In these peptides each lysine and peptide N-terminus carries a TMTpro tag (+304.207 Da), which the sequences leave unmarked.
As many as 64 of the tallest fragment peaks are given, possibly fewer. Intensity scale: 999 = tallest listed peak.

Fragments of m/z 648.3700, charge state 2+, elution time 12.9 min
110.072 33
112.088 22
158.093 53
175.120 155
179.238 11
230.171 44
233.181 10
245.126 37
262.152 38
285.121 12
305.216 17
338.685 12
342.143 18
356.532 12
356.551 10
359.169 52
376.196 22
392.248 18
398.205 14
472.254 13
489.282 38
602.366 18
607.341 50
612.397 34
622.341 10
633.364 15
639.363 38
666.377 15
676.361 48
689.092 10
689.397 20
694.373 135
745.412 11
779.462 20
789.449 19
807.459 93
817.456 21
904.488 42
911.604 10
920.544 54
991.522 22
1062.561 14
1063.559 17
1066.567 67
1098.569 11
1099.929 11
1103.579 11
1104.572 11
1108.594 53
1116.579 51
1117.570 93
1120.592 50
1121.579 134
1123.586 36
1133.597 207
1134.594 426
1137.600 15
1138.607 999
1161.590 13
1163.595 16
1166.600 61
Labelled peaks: y1 +R at 175.120, y2 +S at 262.152, y3 +N at 376.196, y4 +L at 489.282, y5 +L at 602.366, y6 +S at 689.397, y7 +Q at 817.456, y8 +S at 904.488, b1 +S at 392.248, b3 +SQ at 607.341, b4 +S at 694.373, b5 +L at 807.459, b6 +L at 920.544, y1-NH3 at 158.093, y2-NH3 at 245.126, y3-NH3 at 359.169, y4-NH3 at 472.254, b4-H2O at 676.361, b5-H2O at 789.449, a4 at 666.377, a5 at 779.462, prec-H2O++ at 639.363, R-NH3 immonium at 112.088, cleaved tag at 305.216
Best match: SSQSLLNSR, confident
Calculated mass: 1294.7166 Da
Precursor error: +6.8 ppm
Intensity explained: 29%
Backbone bonds with an ion: 8 of 8
Observed mass: 1294.725 Da
Order taken from the database: none

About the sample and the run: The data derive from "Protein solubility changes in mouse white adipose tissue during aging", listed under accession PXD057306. Material from Mus musculus was analysed. Cleavage enzyme: trypsin. The fragmentation method was HCD, and the measurements were made on Q Exactive HF.